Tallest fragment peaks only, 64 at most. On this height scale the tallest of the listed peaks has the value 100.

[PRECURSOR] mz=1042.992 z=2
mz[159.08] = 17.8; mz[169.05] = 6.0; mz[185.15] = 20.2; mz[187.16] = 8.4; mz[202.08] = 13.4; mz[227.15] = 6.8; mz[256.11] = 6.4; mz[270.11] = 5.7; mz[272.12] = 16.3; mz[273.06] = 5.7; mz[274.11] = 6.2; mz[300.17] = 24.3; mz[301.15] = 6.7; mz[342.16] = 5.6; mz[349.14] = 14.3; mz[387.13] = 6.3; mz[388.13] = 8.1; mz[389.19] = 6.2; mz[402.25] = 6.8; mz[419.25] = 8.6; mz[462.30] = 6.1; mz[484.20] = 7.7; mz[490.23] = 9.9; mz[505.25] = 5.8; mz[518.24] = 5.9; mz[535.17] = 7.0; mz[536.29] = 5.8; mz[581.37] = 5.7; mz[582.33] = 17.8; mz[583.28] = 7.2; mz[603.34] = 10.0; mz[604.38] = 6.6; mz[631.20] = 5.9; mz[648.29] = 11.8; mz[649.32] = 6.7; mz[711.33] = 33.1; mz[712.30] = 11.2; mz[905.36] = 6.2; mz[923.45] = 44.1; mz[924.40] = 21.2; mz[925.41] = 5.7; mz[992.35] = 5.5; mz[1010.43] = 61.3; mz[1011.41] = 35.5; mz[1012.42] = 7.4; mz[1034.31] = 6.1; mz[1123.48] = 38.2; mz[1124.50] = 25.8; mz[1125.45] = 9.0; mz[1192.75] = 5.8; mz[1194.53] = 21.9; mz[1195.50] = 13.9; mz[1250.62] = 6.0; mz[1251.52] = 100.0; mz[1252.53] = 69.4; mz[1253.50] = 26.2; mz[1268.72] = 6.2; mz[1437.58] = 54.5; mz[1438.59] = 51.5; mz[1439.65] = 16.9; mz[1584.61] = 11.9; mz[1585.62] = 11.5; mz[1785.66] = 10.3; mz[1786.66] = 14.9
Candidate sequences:
1. LWSNFWGALSPDEYYAR[Label:13C(6)15N(4)] (prob. 99%)
Modifications: a heavy SILAC label on R17
Calculated mass: 2083.9667 Da
Precursor neutral mass: 2083.969 Da
Residues the ladder does not order: L1-W2, P11-D12
Peaks accounted for:
* 159.08 = imm W
* 185.15 = y1
* 256.11 = y2
* 272.12 = a2
* 300.17 = b2
* 387.13 = b3
* 402.25 = y3-NH3
* 419.25 = y3
* 484.20 = b4-NH3
* 582.33 = y4
* 583.28 = y4 13C
* 631.20 = b5-NH3
* 648.29 = b5
* 711.33 = y5
* 712.30 = y5 13C
* 905.36 = y7-H2O
* 923.45 = y7
* 924.40 = y7 13C
* 992.35 = y8-H2O
* 1010.43 = y8
* 1011.41 = y8 13C
* 1123.48 = y9
* 1124.50 = y9 13C
* 1194.53 = y10
* 1195.50 = y10 13C
* 1251.52 = y11
* 1252.53 = y11 13C
* 1437.58 = y12
* 1438.59 = y12 13C
* 1584.61 = y13
* 1585.62 = y13 13C
* 1785.66 = y15

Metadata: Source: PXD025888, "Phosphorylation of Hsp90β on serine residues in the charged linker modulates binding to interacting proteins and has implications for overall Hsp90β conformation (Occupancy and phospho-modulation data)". The sample was obtained from Homo sapiens. Acquisition was done on Orbitrap Fusion. Fragments were measured at unit resolution, so match them within 0.5 m/z.